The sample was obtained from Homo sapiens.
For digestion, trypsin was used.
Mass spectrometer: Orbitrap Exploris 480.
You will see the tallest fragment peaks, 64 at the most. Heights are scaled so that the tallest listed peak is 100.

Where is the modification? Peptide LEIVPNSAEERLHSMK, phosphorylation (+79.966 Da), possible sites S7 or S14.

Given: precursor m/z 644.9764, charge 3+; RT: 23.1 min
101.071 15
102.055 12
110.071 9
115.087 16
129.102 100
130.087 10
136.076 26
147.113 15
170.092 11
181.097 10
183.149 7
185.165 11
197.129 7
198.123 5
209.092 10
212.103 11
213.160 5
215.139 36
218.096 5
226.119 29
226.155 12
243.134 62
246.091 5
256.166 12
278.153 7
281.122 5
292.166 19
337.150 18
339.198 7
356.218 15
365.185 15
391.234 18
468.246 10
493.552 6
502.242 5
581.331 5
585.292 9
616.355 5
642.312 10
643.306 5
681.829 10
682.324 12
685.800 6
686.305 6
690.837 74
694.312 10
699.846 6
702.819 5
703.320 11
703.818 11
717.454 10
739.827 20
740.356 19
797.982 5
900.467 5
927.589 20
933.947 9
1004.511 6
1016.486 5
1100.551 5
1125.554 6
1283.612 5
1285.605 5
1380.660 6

The ions y3 at 365.185, y4 at 502.242 and y7 at 900.467 fit S7 and not S14. The peptide is LEIVPNS[Phospho]AEERLHSMK, with the modification on S7.

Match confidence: almost certain
Fragment matches:
- 102.055: E immonium
- 110.071: H immonium
- 129.102: y1-18
- 130.087: y1-17
- 147.113: y1
- 215.139: a2
- 243.134: b2
- 278.153: y2
- 356.218: b3
- 365.185: y3
- 502.242: y4
- 585.292: y10-98^2+
- 642.312: y11-98^2+
- 690.837: y12-98^2+
- 739.827: y12^2+
- 900.467: y7
- 1100.551: y9
- 1283.612: y11-98
- 1380.660: y12-98